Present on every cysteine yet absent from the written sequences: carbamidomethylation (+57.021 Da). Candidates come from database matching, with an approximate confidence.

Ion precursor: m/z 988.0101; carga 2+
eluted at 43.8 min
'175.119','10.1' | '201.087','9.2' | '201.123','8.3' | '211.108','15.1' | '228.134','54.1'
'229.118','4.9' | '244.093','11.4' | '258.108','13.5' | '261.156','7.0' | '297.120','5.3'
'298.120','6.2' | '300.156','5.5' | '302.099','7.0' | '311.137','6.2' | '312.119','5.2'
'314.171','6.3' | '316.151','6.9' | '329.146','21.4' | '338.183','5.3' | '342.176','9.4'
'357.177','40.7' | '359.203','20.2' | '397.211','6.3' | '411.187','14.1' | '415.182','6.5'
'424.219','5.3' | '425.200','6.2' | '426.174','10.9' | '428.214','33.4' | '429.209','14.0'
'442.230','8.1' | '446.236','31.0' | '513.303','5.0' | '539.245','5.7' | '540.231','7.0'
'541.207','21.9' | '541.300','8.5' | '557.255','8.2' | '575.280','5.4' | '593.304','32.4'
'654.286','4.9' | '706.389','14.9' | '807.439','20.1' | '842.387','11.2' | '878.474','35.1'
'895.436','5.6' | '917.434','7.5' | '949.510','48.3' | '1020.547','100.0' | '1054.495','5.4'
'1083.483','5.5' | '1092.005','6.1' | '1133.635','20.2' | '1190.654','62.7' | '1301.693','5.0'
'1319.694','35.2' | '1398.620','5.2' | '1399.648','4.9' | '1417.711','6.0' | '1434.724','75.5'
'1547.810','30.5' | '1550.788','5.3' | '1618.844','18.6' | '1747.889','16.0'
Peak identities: [(175.12, "y1 +R"), (359.20, "y3 +PS"), (446.24, "y4 +S"), (593.30, "y5 +F"), (706.39, "y6 +I"), (807.44, "y7 +T"), (878.47, "y8 +A"), (949.51, "y9 +A"), (1020.55, "y10 +A"), (1133.64, "y11 +I"), (1190.65, "y12 +G"), (1319.69, "y13 +E"), (1434.72, "y14 +D"), (1547.81, "y15 +I"), (1618.84, "y16 +A"), (1747.89, "y17 +E"), (228.13, "b2 +VQ"), (357.18, "b3 +E"), (428.21, "b4 +A"), (541.30, "b5 +I"), (842.39, "b8 +DEG"), (342.18, "y3-NH3"), (429.21, "y4-NH3"), (1301.69, "y13-H2O"), (211.11, "b2-NH3"), (411.19, "b4-NH3"), (513.30, "a5"), (201.09, "int. EA"), (201.12, "int. ID-CO"), (229.12, "int. ID"), (258.11, "int. QE"), (300.16, "int. AID"), (302.10, "int. DEG"), (311.14, "int. QEA-H2O"), (314.17, "int. EAI"), (329.15, "int. QEA"), (415.18, "int. IDEG"), (442.23, "int. QEAI")]
ID: VQEAIDEGIAAATIFSPSR, probability 99%
Modifications: none
Chemical formula: C86H139N23O30
Calculated monoisotopic mass: 1974.0058 Da
Backbone bonds with an ion: 16 of 18
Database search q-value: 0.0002
Order not fixed by the main ion series: V1-Q2, P17-S18

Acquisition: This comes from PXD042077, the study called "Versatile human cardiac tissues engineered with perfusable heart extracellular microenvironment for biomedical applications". The sample comes from Sus scrofa domesticus. Experimental condition: material: decellularized heart extracellular matrix hydrogel. The proteins underwent trypsin digestion. Instrument: Q Exactive HF (fragmentation by HCD).